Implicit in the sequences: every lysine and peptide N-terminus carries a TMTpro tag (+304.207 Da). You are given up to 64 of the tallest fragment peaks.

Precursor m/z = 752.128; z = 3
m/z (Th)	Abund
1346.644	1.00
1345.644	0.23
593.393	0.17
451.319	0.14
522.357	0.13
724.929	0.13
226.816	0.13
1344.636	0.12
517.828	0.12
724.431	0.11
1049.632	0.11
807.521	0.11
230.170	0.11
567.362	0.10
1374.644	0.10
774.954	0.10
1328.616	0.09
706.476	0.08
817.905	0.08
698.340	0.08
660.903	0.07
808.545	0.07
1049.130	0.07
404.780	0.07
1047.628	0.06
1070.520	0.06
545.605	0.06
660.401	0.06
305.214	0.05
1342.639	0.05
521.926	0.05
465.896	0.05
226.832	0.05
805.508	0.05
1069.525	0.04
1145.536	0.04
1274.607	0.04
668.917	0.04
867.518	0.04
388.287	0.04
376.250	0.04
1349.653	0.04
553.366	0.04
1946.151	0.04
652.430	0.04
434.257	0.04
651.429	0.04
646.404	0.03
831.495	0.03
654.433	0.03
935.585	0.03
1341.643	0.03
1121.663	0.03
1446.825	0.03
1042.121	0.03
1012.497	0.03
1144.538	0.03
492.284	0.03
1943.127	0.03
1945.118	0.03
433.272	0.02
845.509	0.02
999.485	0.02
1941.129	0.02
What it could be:
- AKPEVWQTLAAK | 99%
Calculated monoisotopic mass: 2253.3667 Da; Share of listed intensity explained: 33%; Backbone bonds with an ion: 10 of 11
Ions assigned: 305.214 (whole tag), 376.250 (b1), 404.780 (b2²⁺), 451.319 (y1), 517.828 (b4²⁺), 522.357 (y2), 567.362 (b5²⁺), 593.393 (y3), 660.401 (b6²⁺), 660.903 (b6²⁺ 13C), 706.476 (y4), 724.431 (b7²⁺), 724.929 (b7²⁺ 13C), 774.954 (b8²⁺), 807.521 (y5), 808.545 (b2), 831.495 (b9²⁺), 935.585 (y6), 1121.663 (y7), 1446.825 (y10)

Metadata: The sample was digested using trypsin. Mass spectrometer: Orbitrap Fusion Lumos.